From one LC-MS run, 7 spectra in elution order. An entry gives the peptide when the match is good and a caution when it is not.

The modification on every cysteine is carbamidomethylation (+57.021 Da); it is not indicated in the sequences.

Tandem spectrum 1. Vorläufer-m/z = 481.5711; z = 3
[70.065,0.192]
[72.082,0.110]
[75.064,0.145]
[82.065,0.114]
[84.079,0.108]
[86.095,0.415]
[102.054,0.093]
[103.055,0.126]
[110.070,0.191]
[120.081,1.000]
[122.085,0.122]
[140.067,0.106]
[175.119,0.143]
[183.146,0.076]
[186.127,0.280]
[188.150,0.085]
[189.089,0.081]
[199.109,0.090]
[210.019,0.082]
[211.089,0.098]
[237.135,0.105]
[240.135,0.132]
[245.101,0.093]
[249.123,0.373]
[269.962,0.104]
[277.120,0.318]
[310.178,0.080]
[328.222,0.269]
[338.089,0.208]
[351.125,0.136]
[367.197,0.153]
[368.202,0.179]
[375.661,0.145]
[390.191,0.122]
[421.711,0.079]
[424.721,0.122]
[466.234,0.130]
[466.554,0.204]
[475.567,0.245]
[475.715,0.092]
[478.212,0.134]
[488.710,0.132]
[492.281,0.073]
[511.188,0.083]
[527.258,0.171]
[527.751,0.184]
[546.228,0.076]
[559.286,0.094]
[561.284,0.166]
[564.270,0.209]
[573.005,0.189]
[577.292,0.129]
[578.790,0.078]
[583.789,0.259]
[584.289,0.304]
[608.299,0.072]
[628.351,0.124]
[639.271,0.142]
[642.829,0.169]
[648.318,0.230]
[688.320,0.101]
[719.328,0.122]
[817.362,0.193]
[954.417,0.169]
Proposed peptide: FEIVHEEATPS[Formyl]R, probability 0.65; FEIVHEEAT[Formyl]PSR, probability 0.25
These differ only in where the modification sits.
Source protein: Small ribosomal subunit protein eS24 (rps24E, I3R620)
Peak assignments (best match): 120.08 immonium F, 86.10 immonium L/I, 249.12 a_2, 277.12 b_2, 584.29 y_10++ isotope, 583.79 y_10++, 475.57 precursor-H2O+++, 648.32 y_11++, 817.36 y_7, 70.07 immonium P, 110.07 immonium H, 527.26 y_9++, 954.42 y_8, 175.12 y_1, 72.08 immonium V, 688.32 y_6, 559.29 y_5, 102.05 immonium E

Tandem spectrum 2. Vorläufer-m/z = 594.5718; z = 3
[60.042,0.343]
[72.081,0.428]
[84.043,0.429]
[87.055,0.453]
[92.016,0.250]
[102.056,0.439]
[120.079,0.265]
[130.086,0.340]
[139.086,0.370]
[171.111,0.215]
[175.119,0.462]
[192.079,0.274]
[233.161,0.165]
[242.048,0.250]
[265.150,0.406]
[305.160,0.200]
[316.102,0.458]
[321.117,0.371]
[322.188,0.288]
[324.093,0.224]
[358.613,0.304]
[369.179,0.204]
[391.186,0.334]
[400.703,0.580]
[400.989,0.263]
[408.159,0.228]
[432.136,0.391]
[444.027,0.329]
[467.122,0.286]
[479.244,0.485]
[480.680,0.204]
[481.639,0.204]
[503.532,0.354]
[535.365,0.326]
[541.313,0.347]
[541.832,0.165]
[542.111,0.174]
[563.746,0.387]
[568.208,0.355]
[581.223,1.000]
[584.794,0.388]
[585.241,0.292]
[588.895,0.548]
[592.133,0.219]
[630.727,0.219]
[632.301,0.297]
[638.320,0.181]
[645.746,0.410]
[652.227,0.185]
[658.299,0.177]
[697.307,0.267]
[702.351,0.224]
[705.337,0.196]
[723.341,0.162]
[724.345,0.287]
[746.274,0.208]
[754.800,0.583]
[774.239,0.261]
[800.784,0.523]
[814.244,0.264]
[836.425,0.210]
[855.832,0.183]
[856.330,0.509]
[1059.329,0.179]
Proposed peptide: ASDAFEGEDVSANEFR plus a potassium ion in place of a proton (+37.956 Da), site not determined, probability 0.40
Peak assignments: 581.22 y_10++, 754.80 y_13++, 588.90 precursor-NH3+++, 175.12 y_1, 87.06 immonium N, 84.04 immonium E-H2O, 72.08 immonium V, 645.75 y_11++, 322.19 y_2, 120.08 immonium F, 305.16 y_2-NH3, 705.34 y_6-H2O, 855.83 y_15++, 723.34 y_6

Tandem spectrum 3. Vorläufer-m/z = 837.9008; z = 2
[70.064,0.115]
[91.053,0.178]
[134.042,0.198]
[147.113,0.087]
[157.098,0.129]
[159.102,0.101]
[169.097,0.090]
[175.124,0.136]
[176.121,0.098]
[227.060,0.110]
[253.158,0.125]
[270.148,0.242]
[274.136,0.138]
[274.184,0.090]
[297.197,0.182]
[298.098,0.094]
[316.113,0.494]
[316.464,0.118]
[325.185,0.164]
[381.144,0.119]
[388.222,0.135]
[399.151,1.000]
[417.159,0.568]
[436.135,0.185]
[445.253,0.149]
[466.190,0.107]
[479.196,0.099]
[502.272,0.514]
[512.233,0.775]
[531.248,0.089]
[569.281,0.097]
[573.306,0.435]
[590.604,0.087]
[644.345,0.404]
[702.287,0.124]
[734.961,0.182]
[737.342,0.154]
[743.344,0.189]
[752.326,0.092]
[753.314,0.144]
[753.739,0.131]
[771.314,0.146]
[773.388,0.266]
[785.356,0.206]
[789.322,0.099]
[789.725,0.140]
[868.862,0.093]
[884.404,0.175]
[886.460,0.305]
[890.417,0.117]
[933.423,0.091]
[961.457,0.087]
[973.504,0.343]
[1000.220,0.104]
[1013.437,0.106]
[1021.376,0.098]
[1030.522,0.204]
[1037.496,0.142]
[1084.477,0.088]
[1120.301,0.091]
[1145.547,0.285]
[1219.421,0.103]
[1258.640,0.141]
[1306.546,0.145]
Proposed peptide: [Formyl]-DTATIDGSLEAAGGNVR, probability 0.90
Calculated mass: 1673.7857 Da; Precursor error: +0.8 ppm; Matched intensity: 57%; Cleavages seen: 13 of 16; Stretches of unproven order: D1-A3, V16-R17
Peak assignments: 399.15 b_4-H2O, 512.23 b_5-H2O, 417.16 b_4, 502.27 y_5, 316.11 b_3, 573.31 y_6, 644.35 y_7, 973.50 y_10, 886.46 y_9, 1145.55 y_12, 773.39 y_8, 1030.52 y_11, 884.40 b_9-H2O, 445.25 y_4, 771.31 b_8-H2O, 1258.64 y_13, 388.22 y_3, 702.29 b_7, 1013.44 b_10-H2O, 789.32 b_8, 298.10 b_3-H2O, 274.18 y_2, 1084.48 b_11-H2O

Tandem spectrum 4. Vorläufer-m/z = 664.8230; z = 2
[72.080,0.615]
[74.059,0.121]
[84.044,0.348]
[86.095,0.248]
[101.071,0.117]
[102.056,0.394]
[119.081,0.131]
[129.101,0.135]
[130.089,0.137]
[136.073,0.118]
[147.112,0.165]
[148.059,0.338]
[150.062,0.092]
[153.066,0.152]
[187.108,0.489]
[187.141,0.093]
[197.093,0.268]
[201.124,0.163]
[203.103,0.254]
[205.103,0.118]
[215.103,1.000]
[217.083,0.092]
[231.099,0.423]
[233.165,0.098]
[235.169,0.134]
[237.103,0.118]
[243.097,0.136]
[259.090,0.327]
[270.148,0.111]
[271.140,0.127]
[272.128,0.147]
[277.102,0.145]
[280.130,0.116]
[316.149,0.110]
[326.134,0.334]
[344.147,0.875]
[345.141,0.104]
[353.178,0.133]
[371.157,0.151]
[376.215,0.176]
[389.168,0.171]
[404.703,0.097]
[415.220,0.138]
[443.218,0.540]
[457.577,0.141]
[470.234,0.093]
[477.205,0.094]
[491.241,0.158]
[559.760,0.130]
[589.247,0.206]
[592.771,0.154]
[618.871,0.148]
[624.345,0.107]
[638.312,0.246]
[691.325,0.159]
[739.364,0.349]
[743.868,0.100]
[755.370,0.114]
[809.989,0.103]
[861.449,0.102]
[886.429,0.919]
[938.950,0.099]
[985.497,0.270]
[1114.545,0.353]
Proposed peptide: [Delta:H(2)C(2)]-TSEVFTFDTQK, probability 0.85
Calculated mass: 1327.6296 Da; Precursor error: +1.4 ppm; Matched intensity: 61%; Cleavages seen: 8 of 10; Source protein: PGF-CTERM sorting domain-containing protein (HFX_2459, I3R7D4); Stretches of unproven order: T1-S2, T9-Q10
Peak assignments: 215.10 b_2, 886.43 y_7, 344.15 b_3, 72.08 immonium V, 443.22 b_4, 187.11 a_2, 102.06 immonium E, 1114.55 y_9, 739.36 y_6, 84.04 immonium E-H2O, 326.13 b_3-H2O, 985.50 y_8, 197.09 b_2-H2O, 638.31 y_5, 376.22 y_3, 147.11 y_1, 691.33 b_6, 491.24 y_4, 592.77 y_10-NH3++, 415.22 a_4, 130.09 y_1-NH3, 129.10 y_1-H2O, 74.06 immonium T, 101.07 immonium Q, 316.15 a_3, 345.14 int(DTQ), 217.08 int(SE)

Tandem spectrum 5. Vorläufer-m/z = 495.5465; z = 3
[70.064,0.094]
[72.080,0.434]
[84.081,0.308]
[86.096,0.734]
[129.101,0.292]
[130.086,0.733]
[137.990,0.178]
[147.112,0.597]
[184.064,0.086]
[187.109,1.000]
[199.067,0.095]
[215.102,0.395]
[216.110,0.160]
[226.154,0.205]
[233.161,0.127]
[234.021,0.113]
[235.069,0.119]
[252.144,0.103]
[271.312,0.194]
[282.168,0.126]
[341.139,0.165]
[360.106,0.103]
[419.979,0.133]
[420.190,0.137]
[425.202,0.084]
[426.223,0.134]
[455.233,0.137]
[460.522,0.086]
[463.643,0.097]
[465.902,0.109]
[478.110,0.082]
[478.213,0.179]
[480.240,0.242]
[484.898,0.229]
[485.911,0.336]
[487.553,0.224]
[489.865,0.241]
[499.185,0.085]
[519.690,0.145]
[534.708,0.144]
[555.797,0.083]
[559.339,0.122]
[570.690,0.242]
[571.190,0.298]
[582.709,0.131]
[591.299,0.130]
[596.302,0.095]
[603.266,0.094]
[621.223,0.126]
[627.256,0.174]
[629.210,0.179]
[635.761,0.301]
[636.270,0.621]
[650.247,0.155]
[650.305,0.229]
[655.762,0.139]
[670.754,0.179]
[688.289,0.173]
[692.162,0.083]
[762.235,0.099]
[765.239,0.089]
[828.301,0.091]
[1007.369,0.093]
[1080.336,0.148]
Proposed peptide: DVAEDGWDVDVVK plus a calcium ion in place of two protons (+37.947 Da), site not determined, probability 0.40
Peak assignments: 187.11 a_2, 130.09 y_1-NH3, 147.11 y_1, 72.08 immonium V, 215.10 b_2, 84.08 immonium K-NH3, 635.76 y_11++, 129.10 y_1-H2O, 489.87 precursor-NH3+++, 478.21 y_8++, 627.26 y_11-NH3++, 559.34 y_5

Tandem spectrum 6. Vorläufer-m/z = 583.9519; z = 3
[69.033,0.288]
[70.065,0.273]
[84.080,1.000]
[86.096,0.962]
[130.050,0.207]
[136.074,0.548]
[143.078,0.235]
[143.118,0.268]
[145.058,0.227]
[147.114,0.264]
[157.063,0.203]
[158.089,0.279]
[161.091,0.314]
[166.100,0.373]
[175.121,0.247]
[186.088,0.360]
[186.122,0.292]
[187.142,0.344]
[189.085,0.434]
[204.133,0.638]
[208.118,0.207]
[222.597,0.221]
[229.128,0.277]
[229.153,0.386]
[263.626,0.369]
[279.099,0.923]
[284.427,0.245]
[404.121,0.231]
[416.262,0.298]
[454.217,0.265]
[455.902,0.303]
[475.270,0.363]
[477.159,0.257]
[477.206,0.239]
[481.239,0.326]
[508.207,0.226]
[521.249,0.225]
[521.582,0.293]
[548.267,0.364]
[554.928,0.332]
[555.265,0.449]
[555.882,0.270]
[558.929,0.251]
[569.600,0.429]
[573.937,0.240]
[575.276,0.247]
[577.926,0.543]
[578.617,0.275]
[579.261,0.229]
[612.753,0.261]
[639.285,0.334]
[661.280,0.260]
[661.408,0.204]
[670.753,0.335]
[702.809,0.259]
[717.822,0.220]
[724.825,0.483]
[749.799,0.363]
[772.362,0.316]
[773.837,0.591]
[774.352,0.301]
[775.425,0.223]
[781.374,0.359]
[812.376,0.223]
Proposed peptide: unassigned

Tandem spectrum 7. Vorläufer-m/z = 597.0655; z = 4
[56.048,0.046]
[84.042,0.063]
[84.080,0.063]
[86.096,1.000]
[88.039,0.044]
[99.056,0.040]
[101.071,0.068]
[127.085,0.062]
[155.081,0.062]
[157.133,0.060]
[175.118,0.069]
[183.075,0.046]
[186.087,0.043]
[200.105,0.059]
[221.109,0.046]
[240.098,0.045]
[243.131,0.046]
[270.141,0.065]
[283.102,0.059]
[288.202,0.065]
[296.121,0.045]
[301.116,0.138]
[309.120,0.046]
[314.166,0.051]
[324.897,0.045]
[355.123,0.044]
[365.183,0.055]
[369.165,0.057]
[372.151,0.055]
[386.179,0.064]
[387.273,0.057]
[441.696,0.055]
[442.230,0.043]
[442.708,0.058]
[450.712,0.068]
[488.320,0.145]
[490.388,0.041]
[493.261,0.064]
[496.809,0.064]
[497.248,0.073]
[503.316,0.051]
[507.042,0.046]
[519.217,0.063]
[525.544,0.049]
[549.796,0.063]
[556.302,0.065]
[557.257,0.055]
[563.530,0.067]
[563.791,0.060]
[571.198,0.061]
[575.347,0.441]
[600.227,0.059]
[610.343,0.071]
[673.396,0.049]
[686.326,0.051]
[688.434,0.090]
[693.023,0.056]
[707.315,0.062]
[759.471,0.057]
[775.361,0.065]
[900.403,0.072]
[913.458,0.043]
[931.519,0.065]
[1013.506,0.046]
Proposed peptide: AQGEK[Carbamyl]QSQILEAQGDAISTVLR, probability 0.75; [Carbamyl]-AQGEKQSQILEAQGDAISTVLR, probability 0.10
These differ only in where the modification sits.
Peak assignments (best match): 86.10 immonium L/I, 575.35 y_5, 488.32 y_4, 301.12 int(QGD), 688.43 y_6, 900.40 b_8, 175.12 y_1, 101.07 immonium Q, 450.71 b_8++, 288.20 y_2, 931.52 y_9, 563.79 b_10++, 200.11 b_2, 387.27 y_3, 759.47 y_7, 557.26 b_5, 372.15 int(AQGD), 183.08 b_2-NH3, 1013.51 b_9, 240.10 b_3-NH3, 88.04 immonium D, 442.23 int(LEAQ), 186.09 int(QG)

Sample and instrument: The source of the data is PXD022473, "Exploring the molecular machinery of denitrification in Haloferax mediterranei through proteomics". Derived from Haloferax mediterranei ATCC 33500. Conditions of this sample: strain: R-4 (ATCC 33500); material: membrane fraction (detergent micelles); genotype: wild type; treatment: anaerobic with 50 mM nitrate (denitrifying); time: 6 days anaerobic incubation; medium: 20% salt water with 0.5% yeast extract; extract: Triton X-100 solubilised membrane proteins; method: reversed-phase peptide LC, positive ESI QTOF, Auto MS/MS. Digestion was done with trypsin. Fragmentation method: CID.